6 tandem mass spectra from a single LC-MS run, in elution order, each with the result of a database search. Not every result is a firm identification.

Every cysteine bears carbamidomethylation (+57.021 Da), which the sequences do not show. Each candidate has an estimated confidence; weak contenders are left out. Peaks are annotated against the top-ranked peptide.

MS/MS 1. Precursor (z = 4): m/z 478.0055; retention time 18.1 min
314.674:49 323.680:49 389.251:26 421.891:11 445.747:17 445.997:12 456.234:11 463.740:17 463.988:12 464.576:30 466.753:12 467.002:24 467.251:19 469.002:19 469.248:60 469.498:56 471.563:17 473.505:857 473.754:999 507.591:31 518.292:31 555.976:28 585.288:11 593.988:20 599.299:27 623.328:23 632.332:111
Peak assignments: 314.674: y5-H2O++, 323.680: y5++, 389.251: y3, 421.891: b10+++, 445.747: y14++++, 445.997: y14++++ M+1, 464.576: b11+++, 473.505: parent-H2O++++, 473.754: parent-NH3++++, 507.591: b12+++, 518.292: y4, 555.976: y13+++, 593.988: y14+++, 623.328: b10-H2O++, 632.332: b10++
Candidates:
- ENLRNTERIHQETLR (0.90)

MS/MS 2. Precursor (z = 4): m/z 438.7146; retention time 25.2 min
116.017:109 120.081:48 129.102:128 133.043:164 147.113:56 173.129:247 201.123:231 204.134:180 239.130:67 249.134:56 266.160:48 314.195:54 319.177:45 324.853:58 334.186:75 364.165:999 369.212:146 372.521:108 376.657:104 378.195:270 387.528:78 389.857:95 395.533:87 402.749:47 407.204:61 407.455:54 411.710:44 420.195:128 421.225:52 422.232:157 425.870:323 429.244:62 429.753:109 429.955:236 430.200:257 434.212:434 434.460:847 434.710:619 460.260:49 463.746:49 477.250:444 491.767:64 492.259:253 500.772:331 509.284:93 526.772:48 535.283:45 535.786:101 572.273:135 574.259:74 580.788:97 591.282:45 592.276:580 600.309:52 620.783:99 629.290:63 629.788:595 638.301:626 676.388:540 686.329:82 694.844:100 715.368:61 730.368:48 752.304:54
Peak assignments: 120.081: imm(F), 129.102: y1-H2O, 133.043: imm(C(cam)), 147.113: y1, 204.134: y2, 239.130: y4++, 249.134: b2-NH3, 266.160: b2, 334.186: b9+++, 364.165: y3, 376.657: y6++, 387.528: b10+++, 407.204: b4-NH3, 425.870: b11+++, 434.212: parent-H2O++++, 434.460: parent-NH3++++, 434.710: parent-NH3++++ M+1, 463.746: b8-NH3++, 477.250: y4, 491.767: b9-H2O++, 492.259: b9-NH3++, 500.772: b9++, 572.273: b10-NH3++, 580.788: b10++, 591.282: y10++, 592.276: y5, 629.290: b11-H2O++, 629.788: b11-NH3++, 638.301: b11++, 686.329: b12-NH3++, 694.844: b12++, 752.304: y6
Candidates:
- KHTGFKPFGCDLCGK (0.99)

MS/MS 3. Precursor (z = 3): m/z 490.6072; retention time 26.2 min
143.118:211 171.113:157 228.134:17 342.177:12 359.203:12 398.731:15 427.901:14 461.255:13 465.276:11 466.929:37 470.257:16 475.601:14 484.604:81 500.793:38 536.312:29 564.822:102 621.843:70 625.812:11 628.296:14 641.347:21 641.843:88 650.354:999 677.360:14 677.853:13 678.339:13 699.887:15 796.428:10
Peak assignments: 143.118: a2, 171.113: b2, 228.134: b3, 342.177: b4, 359.203: y3, 465.276: y8++, 466.929: y14+++, 484.604: parent-H2O+++, 500.793: y9++, 536.312: y10++, 564.822: y11++, 621.843: y12++, 641.347: y13-H2O++, 641.843: y13-NH3++, 650.354: y13++, 699.887: y14++
Candidates:
- AVGNGAAEISLKSPR (0.99)

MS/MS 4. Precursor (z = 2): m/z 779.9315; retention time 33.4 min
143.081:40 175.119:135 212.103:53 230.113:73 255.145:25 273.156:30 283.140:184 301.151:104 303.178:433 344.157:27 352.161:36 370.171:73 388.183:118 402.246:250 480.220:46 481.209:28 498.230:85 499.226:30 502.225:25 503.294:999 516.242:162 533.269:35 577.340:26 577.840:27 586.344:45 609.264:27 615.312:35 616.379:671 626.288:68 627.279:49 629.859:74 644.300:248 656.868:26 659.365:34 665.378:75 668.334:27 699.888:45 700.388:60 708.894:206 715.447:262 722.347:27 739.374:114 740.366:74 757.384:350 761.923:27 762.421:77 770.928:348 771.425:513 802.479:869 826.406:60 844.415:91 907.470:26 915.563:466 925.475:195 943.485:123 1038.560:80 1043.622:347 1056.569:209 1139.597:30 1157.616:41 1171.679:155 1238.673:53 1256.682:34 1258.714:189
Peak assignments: 143.081: b2, 175.119: y1, 212.103: b3-H2O, 230.113: b3, 273.156: a4, 283.140: b4-H2O, 301.151: b4, 303.178: y2, 344.157: internal SQQ, 370.171: b5-H2O, 388.183: b5, 402.246: y3, 498.230: b6-H2O, 503.294: y4, 516.242: b6, 577.340: y10-H2O++, 577.840: y10-H2O++ M+1, 586.344: y10++, 616.379: y5, 626.288: b7-H2O, 627.279: b7-NH3, 629.859: y11++, 644.300: b7, 656.868: y12-NH3++, 665.378: y12++, 699.888: y13-H2O++, 700.388: y13-NH3++, 708.894: y13++, 715.447: y6, 739.374: b8-H2O, 757.384: b8, 770.928: parent-H2O++, 771.425: parent-NH3++, 802.479: y7, 826.406: b9-H2O, 844.415: b9, 915.563: y8, 925.475: b10-H2O, 943.485: b10, 1038.560: b11-H2O, 1043.622: y9, 1056.569: b11, 1139.597: b12-H2O, 1157.616: b12, 1171.679: y10, 1238.673: b13-H2O, 1256.682: b13, 1258.714: y11
Candidates:
- AASASQQLSVITVQR (0.99)

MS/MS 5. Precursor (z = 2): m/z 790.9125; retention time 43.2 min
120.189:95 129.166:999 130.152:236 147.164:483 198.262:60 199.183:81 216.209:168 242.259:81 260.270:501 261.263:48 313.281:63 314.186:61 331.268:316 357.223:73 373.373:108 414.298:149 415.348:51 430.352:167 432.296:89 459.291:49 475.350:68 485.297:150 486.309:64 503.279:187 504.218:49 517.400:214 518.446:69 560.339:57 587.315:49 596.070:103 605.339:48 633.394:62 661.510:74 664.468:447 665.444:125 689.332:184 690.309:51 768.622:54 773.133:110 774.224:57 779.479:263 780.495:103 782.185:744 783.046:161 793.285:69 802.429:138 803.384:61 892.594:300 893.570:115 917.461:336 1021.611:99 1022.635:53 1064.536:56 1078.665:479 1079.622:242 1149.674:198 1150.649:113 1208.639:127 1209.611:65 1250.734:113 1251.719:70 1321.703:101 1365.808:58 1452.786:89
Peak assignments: nothing assigned
Candidates:
- KSDTAGELDFSGLLK (0.60)

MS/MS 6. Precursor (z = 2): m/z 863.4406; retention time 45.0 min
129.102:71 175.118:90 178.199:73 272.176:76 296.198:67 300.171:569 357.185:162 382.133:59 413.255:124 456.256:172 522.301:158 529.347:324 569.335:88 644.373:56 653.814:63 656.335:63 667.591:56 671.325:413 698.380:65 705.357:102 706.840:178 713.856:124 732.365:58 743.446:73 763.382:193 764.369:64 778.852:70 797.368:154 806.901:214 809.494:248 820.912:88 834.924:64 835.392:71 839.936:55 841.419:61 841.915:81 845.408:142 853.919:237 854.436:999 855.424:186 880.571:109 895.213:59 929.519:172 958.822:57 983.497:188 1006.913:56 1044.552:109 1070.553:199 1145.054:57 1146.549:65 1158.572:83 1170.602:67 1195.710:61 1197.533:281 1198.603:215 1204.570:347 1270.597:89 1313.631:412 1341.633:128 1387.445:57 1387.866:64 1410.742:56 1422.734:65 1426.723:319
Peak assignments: 175.118: y1, 296.198: b3-H2O, 456.256: y8-H2O++, 522.301: b5, 529.347: y5, 644.373: y6, 671.325: y11++, 706.840: y12++, 743.446: y7, 763.382: y13++, 797.368: b7, 806.901: y14++, 854.436: parent-H2O++, 929.519: y8, 1044.552: y9, 1197.533: b10, 1204.570: y10, 1341.633: y11
Candidates:
- LSLAHCDWVDGLALR (0.99)

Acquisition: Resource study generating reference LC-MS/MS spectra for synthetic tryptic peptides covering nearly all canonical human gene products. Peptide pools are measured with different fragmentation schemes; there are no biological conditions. Conditions of this sample: run type: standard. The experiment used HCD for fragmentation. Sample: chemically synthesised peptides.